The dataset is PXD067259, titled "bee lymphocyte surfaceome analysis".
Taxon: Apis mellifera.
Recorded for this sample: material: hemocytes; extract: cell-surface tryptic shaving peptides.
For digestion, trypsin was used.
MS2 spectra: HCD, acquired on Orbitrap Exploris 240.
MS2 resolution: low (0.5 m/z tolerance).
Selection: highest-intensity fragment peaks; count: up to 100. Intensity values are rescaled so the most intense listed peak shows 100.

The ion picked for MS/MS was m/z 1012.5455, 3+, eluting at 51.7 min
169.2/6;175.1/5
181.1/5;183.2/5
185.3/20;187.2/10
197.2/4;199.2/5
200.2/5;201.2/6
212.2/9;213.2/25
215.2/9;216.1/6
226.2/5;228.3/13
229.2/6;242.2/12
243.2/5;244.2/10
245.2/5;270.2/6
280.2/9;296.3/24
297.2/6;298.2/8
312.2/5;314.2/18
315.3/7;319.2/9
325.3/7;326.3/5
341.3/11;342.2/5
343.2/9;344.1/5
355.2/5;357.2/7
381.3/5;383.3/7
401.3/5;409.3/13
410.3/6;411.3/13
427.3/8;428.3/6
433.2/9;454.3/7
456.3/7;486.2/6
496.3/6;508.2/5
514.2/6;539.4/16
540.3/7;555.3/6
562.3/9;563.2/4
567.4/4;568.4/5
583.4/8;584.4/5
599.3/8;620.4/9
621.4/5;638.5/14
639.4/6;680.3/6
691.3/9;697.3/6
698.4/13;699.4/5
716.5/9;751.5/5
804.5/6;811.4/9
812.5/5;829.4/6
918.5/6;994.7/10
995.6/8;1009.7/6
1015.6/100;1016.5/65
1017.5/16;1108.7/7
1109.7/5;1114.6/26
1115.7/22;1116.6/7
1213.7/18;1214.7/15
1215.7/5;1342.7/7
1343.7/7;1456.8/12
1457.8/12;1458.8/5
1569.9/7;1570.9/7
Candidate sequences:
#1 VLTISSDLPTVLQVLNEVVPNLEENGSR	99%
Mods: none
Chemical formula: C132H223N35O46
Calculated mass: 3034.6186 Da
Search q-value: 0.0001
Species: Apis mellifera
Observed mass: 3034.615 Da
Peak identities: 1015.6: y9, 1016.5: y9 iso1, 1114.6: y10, 213.2: b2, 296.3: b3-H2O, 1115.7: y10 iso1, 185.3: a2, 1213.7: y11, 314.2: b3, 1214.7: y11 iso1, 409.3: b4-H2O, 698.4: b7-H2O, 1456.8: y13, 1457.8: y13 iso1, 244.2: y2-H2O, 433.2: y4, 716.5: b7, 620.4: b12++, 691.3: y6, 562.3: y5, 319.2: y3, 811.4: b8-H2O, 583.4: b6-H2O, 427.3: b4, 1570.9: y14 iso1, 1569.9: y14, 1343.7: y12 iso1, 1342.7: y12, 1108.7: b11-H2O, 918.5: y8, 1009.7: b10-H2O, 804.5: y7, 175.1: y1, 812.5: b8-H2O iso1, 699.4: b7-H2O iso1, 1109.7: b11-H2O iso1